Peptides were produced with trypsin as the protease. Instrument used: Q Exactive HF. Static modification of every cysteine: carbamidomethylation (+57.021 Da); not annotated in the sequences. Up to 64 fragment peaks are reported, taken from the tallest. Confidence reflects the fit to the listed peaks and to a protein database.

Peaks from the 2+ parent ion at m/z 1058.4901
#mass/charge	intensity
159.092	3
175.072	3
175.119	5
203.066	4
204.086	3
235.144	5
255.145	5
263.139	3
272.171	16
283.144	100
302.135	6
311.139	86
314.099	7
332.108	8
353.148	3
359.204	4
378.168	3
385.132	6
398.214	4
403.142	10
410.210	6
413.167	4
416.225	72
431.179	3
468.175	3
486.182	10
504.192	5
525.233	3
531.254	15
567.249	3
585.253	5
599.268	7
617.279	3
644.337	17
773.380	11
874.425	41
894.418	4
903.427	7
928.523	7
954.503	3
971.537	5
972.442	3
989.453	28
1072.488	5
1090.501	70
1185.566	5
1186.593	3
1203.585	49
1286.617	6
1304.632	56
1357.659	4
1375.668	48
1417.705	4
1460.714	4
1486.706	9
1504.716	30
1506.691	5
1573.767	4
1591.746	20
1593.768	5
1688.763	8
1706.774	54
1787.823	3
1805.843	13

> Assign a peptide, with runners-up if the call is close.
FYVN(deam)SEATLTDTELDGSPR
How sure: 99%

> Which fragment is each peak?
- 175.072: internal N(deam)S-CO
- 175.119: y1
- 203.066: internal N(deam)S
- 235.144: internal YV-CO
- 255.145: y2-NH3
- 263.139: internal YV
- 272.171: y2
- 283.144: a2
- 302.135: internal VN(deam)S
- 311.139: b2
- 314.099: internal N(deam)SE-H2O
- 332.108: internal N(deam)SE
- 359.204: y3
- 378.168: internal YVN(deam)
- 398.214: y4-H2O
- 410.210: b3
- 416.225: y4
- 431.179: internal VN(deam)SE
- 525.233: b4
- 531.254: y5
- 644.337: y6
- 773.380: y7
- 874.425: y8
- 894.418: y17-H2O(2+)
- 903.427: y17(2+)
- 989.453: y9
- 1072.488: y10-H2O
- 1090.501: y10
- 1185.566: y11-H2O
- 1203.585: y11
- 1286.617: y12-H2O
- 1304.632: y12
- 1357.659: y13-H2O
- 1375.668: y13
- 1486.706: y14-H2O
- 1504.716: y14
- 1591.746: y15
- 1688.763: y16-H2O
- 1706.774: y16
- 1787.823: y17-H2O
- 1805.843: y17

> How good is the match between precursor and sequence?
That is an error of +0.6 ppm, since the calculated m/z is 1058.4895.